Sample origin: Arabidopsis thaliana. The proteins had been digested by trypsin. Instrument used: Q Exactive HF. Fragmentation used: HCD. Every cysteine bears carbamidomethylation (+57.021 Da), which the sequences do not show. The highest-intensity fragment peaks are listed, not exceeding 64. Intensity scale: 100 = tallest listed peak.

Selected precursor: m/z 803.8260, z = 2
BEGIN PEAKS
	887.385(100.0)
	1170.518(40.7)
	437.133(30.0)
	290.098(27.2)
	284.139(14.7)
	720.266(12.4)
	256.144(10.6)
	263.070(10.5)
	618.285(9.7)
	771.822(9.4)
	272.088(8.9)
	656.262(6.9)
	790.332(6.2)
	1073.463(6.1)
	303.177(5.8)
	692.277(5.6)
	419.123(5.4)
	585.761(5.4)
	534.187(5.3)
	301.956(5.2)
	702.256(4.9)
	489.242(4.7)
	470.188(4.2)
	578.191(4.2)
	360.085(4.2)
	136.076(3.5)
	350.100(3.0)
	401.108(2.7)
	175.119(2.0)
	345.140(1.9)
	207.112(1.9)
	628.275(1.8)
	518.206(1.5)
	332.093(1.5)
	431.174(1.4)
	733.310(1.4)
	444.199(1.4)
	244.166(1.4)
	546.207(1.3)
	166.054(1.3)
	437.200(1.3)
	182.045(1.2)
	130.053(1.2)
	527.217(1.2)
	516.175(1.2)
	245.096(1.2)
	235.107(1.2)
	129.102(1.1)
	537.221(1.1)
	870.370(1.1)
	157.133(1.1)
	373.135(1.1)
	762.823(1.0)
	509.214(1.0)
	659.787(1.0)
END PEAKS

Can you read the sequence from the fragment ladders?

The precursor, m/z 803.8260 with charge state 2+, has neutral mass 1605.637 Da.

y series (read from the C-terminus; start 19.018, water plus a proton):
y1 175.119: +156.101 = R
y2 303.177: +128.058 = Q
y(n) 489.242: +186.065 = a gap that could be W, or A + D, or E + G
y(n) 618.285: +129.043 = E
y(n) 733.310: +115.025 = D
y(n) 790.332: +57.022 = G
y(n) 887.385: +97.053 = P
y(n) 1073.463: +186.078 = W
y(n) 1170.518: +97.055 = P
Intact peptide (MH+) less the final y ion: 436.13 = an open gap

The b-ion series, read from the N-terminus, with a start of 1.007 (one proton):
b(n) 290.098: +289.091 = a gap that could be C(+57.02) + E
b(n) 437.133: +147.035 = M(+15.99)
b(n) 534.187: +97.054 = P
b(n) 720.266: +186.079 = W

Sequence with mass gaps: [289.091 Da]M[+15.9949]PWPGDE[186.065 Da]QR.

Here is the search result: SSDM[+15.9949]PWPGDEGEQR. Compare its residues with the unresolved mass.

289.091: SSD, 289.091 by calculation
186.065: GE, 186.064 by calculation
Whole peptide: calculated 1605.637 Da, measured 1605.637.

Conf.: high
Peak identities: 175.119 (y1), 303.177 (y2), 489.242 (y4), 618.285 (y5), 733.310 (y6), 790.332 (y7), 887.385 (y8), 444.199 (y8 2+), 1073.463 (y9), 1170.518 (y10), 585.761 (y10 2+), 290.098 (b3), 437.133 (b4), 534.187 (b5), 720.266 (b6), 272.088 (b3-H2O), 373.135 (b4-CH4SO), 419.123 (b4-H2O), 470.188 (b5-CH4SO), 516.175 (b5-H2O), 656.262 (b6-CH4SO), 702.256 (b6-H2O), 771.822 (prec-CH4SO 2+), 245.096 (int M[+15.9949]P), 256.144 (int PW-CO), 263.070 (int DM[+15.9949]), 284.139 (int PW), 332.093 (int SDM[+15.9949]-H2O), 350.100 (int SDM[+15.9949]), 431.174 (int M[+15.9949]PW)